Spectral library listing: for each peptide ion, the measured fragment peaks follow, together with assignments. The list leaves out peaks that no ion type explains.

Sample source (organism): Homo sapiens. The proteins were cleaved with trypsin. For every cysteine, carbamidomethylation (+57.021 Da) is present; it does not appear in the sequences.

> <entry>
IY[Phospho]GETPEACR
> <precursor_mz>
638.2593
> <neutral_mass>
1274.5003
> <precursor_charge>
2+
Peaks
329.13 = 23 = a2
335.15 = 8 = y2
357.12 = 38 = b2
406.19 = 15 = y3
414.15 = 2 = b3
531.15 = 13 = internal Y[Phospho]GET
535.23 = 3 = y4
543.19 = 32 = b4
572.71 = 3 = y9-H2O^2
589.26 = 3 = precursor-H3PO4^2
616.24 = 9 = a5
626.22 = 7 = b5-H2O
629.25 = 5 = precursor-H2O^2
629.75 = 14 = precursor-NH3^2
632.28 = 99 = y5
644.23 = 28 = b5
715.32 = 3 = y6-H2O
733.33 = 48 = y6
844.36 = 4 = y7-H2O
845.36 = 3 = y7-NH3
862.37 = 2 = y7
870.34 = 2 = b7
901.38 = 4 = y8-H2O
902.37 = 3 = y8-NH3
919.40 = 100 = y8
941.37 = 2 = b8
1162.43 = 31 = y9
//
Chance of being right: 0.99

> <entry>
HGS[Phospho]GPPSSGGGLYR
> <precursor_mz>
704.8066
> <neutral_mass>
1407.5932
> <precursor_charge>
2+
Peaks
362.08 = 6 = b3
495.75 = 7 = y10^2
565.31 = 6 = y5
608.75 = 5 = b13-H2O^2
622.33 = 4 = y6
655.82 = 100 = precursor-H3PO4^2
695.80 = 7 = precursor-H2O^2
709.36 = 13 = y7
796.40 = 2 = y8
893.45 = 2 = y9
901.34 = 3 = b10
990.50 = 9 = y10
1116.56 = 3 = y12-H3PO4
1173.55 = 2 = y13-H3PO4
1234.48 = 2 = b13
1271.53 = 10 = y13
//
Chance of being right: 0.99

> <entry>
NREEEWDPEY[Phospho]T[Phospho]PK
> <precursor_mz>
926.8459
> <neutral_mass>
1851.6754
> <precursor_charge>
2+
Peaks
528.73 = 3 = b8^2
658.28 = 15 = b5
668.21 = 12 = y4
796.33 = 17 = y6-H3PO4
877.86 = 87 = precursor-H3PO4^2
894.31 = 30 = y6
917.84 = 18 = precursor-H2O^2
918.33 = 15 = precursor-NH3^2
918.84 = 22 = precursor-NH3^2 13C
959.39 = 100 = b7
1009.34 = 4 = y7
1195.41 = 19 = y8
1428.52 = 5 = b10
//
Chance of being right: 0.98

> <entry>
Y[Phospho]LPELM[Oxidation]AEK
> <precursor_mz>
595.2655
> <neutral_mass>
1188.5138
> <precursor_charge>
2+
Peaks
329.12 = 24 = a2
347.20 = 6 = y3
357.12 = 5 = b2
417.21 = 49 = y7^2
426.18 = 3 = a3
487.22 = 4 = internal PELM[Oxidation]
494.24 = 9 = y4
543.32 = 3 = y5-CH4SO
607.31 = 10 = y5
718.35 = 4 = y6-H2O
736.36 = 8 = y6
769.41 = 7 = y7-CH4SO
833.41 = 100 = y7
//
Chance of being right: 0.99